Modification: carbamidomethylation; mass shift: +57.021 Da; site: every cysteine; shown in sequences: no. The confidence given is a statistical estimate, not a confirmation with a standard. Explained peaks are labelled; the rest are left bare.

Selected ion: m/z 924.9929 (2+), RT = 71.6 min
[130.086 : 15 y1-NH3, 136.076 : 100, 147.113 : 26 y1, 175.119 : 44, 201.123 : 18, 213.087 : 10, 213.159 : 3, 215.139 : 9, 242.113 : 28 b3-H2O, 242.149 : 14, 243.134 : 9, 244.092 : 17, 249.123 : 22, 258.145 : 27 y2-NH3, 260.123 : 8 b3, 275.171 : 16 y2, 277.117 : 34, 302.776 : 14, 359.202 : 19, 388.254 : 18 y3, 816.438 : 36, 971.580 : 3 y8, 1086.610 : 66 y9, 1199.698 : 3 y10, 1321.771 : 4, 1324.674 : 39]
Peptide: TTGFENIDELNKVLQK, 90%
Calculated monoisotopic mass: 1847.9629 Da
Matched intensity: 35%
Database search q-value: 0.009
Measured neutral mass: 1847.971 Da
Order taken from the database: T1-G3, F4-N6, E9-V13

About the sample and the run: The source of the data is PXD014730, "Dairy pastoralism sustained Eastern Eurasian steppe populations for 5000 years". Experimental condition: organism: Homo sapiens (ancient); material: dental calculus; extract: demineralized, SP3 protein extraction. The proteins had been digested by trypsin. The mass spectrometer used for acquisition was Q Exactive.